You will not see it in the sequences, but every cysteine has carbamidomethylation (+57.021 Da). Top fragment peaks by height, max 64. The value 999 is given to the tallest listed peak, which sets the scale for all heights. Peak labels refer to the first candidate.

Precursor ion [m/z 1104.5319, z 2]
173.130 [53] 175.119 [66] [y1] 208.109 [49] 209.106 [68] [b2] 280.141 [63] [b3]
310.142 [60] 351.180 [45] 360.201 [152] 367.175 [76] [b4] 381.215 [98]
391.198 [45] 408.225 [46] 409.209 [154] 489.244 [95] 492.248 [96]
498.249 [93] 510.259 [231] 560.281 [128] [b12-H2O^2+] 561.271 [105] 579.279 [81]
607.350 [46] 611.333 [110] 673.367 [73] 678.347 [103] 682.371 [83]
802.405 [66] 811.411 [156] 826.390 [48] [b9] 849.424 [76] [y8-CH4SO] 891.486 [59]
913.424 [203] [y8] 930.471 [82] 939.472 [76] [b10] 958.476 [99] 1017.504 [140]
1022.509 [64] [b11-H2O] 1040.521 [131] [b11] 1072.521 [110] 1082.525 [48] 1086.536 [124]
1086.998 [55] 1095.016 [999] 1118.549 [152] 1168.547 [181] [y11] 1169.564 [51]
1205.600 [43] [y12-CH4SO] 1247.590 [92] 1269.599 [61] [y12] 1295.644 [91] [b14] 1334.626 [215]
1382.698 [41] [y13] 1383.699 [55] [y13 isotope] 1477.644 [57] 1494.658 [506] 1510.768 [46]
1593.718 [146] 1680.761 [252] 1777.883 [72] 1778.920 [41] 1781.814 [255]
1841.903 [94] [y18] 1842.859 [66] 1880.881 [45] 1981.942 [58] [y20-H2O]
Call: AHASPFSGALTPSAPPGPEM(ox)NR (probable)
Monoisotopic mass: 2207.0430 Da; Mass error: +2.8 ppm; Explained intensity: 22%; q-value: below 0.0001; Protein match: Protein transport protein Sec16A (SEC16A, O15027); Species: Homo sapiens; Residues the ladder does not order: A1-H2, P5-A9, P12-A14, P15-N21
Likely interfering peptide: QPTVTSVCSETSQELAEGQR, charge 2, m/z 1104.02; its peaks: y3 360.20 | y4 489.24 | y6 673.37 | y7 802.41 | y8 930.47 | y9 1017.50 | y10 1118.55 | y11 1247.59 | y12 1334.63 | y13 1494.66 | y14 1593.72 | y15 1680.76 | y16 1781.81 | y17 1880.88

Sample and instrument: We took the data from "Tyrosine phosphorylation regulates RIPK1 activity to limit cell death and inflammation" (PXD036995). Sample source (organism): Homo sapiens. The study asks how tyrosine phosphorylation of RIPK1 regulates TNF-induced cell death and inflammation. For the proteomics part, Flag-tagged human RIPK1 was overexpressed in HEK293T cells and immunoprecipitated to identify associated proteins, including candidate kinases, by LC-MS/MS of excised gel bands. Recorded for this sample: strain: HEK293T; material: cells; genotype: overexpression of Flag-tagged human RIPK1; treatment: anti-Flag pull-down of Flag-RIPK1; extract: anti-Flag immunoprecipitate, in-gel tryptic digest. Proteins were subjected to digestion with trypsin. Peptides were fragmented with HCD and the spectra were recorded on Orbitrap Fusion.